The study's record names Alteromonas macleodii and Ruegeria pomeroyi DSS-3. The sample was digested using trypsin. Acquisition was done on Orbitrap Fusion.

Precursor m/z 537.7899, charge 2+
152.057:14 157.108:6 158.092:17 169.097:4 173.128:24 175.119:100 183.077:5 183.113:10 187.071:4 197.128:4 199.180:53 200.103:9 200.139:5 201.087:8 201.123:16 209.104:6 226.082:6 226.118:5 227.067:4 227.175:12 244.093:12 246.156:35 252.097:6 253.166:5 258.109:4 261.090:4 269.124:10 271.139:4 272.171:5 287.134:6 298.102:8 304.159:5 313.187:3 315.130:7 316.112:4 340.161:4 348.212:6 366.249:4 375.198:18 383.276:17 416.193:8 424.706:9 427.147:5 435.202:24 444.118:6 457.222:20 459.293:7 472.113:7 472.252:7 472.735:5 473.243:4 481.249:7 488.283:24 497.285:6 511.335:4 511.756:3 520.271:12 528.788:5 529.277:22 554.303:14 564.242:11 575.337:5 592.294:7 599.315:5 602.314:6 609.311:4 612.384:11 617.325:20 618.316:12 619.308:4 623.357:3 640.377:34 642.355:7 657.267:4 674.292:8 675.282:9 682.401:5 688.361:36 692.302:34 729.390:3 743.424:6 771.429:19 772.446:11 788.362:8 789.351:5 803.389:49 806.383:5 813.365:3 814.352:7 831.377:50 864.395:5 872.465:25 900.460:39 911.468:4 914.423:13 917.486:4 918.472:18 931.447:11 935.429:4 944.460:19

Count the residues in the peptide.
Number of residues: 8.

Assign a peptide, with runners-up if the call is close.
LIRQEMER (high)

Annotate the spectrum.
y1-18 157.108, y1-17 158.092, y1 175.119, a2 199.180, b2 227.175, internal QE 258.109, internal EM 261.090, y2-17 287.134, y2 304.159, b3-17 366.249, b3 383.276, y6-17^2+ 416.193, y6^2+ 424.706, y3 435.202, y7-17^2+ 472.735, y7^2+ 481.249, b4 511.335, precursor-18^2+ 528.788, precursor-17^2+ 529.277, y4 564.242, a5 612.384, b5-17 623.357, b5 640.377, y5-18 674.292, y5-17 675.282, y5 692.302, y6-17 831.377, a7 872.465, b7 900.460, y7-17 944.460
Likely co-fragmented peptide: AAQDAEIEAR [z=2] - y2 246.156, b3 271.139, y3 375.198, y4 488.283, y5 617.325, y6 688.361, y7 803.389, y8 931.447